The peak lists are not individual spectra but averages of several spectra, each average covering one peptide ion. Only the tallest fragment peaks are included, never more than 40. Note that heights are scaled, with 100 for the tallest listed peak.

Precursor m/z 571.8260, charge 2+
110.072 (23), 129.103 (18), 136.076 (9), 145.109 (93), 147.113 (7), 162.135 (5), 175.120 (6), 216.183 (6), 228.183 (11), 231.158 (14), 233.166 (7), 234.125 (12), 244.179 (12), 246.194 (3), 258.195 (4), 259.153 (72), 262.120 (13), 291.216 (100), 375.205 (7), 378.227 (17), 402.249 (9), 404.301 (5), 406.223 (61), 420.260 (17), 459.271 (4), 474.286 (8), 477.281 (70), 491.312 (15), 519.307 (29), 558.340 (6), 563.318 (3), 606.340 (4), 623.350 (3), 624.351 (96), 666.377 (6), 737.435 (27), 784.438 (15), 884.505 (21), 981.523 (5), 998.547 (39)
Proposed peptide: [iTRAQ4plex]-NFIFGEK[iTRAQ4plex]
Conf.: firm
Could also be: n/a
Mods: an iTRAQ 4-plex tag on the N-terminus and an iTRAQ 4-plex tag on K7
Chemical formula: C49[13C]6H83N11[15N]2O13
Calculated mass: 1141.6375 Da
Matched intensity: 75%
Backbone bonds with an ion: 6 of 6
Stretches of unproven order: none
Assigned peaks: 291.216 -> y1 +K[iTRAQ4plex], 420.260 -> y2 +E, 477.281 -> y3 +G, 624.351 -> y4 +F, 737.435 -> y5 +I, 884.505 -> y6 +F, 259.153 -> b1 +[iTRAQ4plex]-N, 406.223 -> b2 +F, 519.307 -> b3 +I, 666.377 -> b4 +F, 402.249 -> y2-H2O, 459.271 -> y3-H2O, 606.340 -> y4-H2O, 231.158 -> a1, 378.227 -> a2, 491.312 -> a3, 563.318 -> p-NH3^2+, 145.109 -> intact tag

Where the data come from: Organism(s): Plasmodium falciparum. Method used for fragmentation: HCD.